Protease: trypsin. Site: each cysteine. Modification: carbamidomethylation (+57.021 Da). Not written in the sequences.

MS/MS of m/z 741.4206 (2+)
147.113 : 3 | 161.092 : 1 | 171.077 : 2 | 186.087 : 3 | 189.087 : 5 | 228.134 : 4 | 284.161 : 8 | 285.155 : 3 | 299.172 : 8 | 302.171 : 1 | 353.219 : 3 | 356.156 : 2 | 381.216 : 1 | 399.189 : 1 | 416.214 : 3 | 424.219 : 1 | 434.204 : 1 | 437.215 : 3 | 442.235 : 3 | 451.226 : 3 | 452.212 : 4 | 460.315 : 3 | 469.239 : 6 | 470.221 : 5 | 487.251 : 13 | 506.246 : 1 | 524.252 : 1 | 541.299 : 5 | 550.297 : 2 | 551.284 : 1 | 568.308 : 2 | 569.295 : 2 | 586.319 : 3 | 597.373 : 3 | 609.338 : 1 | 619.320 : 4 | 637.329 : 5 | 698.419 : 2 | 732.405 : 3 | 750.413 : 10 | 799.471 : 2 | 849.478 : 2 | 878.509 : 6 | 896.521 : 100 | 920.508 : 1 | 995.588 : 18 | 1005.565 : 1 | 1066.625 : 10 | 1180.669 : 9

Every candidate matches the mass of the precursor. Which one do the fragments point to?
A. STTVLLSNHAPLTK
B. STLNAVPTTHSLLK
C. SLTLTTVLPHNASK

Answer: B, STLNAVPTTHSLLK.

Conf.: secure
Fragment annotation:
147.11	y1 +K
460.32	y4 +SLL
597.37	y5 +H
698.42	y6 +T
799.47	y7 +T
896.52	y8 +P
995.59	y9 +V
1066.63	y10 +A
1180.67	y11 +N
189.09	b2 +ST
302.17	b3 +L
416.21	b4 +N
487.25	b5 +A
586.32	b6 +V
878.51	y8-H2O
171.08	b2-H2O
284.16	b3-H2O
399.19	b4-NH3
469.24	b5-H2O
470.22	b5-NH3
568.31	b6-H2O
569.30	b6-NH3
161.09	a2
186.09	int(NA)
228.13	int(LN)
285.16	int(NAV)
299.17	int(LNA)
437.22	int(PTTH)
637.33	int(PTTHSL)